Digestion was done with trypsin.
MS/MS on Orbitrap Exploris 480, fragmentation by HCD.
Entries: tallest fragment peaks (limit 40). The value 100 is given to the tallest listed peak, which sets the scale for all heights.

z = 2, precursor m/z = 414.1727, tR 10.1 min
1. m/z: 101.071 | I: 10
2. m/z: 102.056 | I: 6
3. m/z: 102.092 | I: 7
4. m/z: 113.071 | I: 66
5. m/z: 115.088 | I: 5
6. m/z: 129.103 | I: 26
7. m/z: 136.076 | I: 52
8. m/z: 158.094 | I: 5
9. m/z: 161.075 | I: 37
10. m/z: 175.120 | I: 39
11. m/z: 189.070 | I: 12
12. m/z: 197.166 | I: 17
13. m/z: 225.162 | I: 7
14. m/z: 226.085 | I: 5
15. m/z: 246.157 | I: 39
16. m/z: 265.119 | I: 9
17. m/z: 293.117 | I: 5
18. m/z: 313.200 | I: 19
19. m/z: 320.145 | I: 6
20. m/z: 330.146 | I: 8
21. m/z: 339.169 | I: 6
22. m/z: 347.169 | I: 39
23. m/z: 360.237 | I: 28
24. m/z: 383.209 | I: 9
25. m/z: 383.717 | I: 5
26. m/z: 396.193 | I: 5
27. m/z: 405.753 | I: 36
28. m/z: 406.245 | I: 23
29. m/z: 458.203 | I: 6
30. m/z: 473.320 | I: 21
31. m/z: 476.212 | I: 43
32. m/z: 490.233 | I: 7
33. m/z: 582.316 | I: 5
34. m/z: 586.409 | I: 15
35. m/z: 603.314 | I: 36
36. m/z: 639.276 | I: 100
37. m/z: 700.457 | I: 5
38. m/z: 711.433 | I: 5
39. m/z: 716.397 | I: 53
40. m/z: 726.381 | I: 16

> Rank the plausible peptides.
1. GMYEGDR (prob. 95%)

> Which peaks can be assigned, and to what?
175.120 is y1, 347.169 is y3, 476.212 is y4, 639.276 is y5, 320.145 is y5^2, 189.070 is b2, 158.094 is y1-NH3, 330.146 is y3-NH3, 458.203 is y4-H2O, 161.075 is a2, 265.119 is internal YE-CO, 293.117 is internal YE, 102.056 is Imm-E, 136.076 is Imm-Y

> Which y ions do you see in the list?
y1, y3, y4 and y5.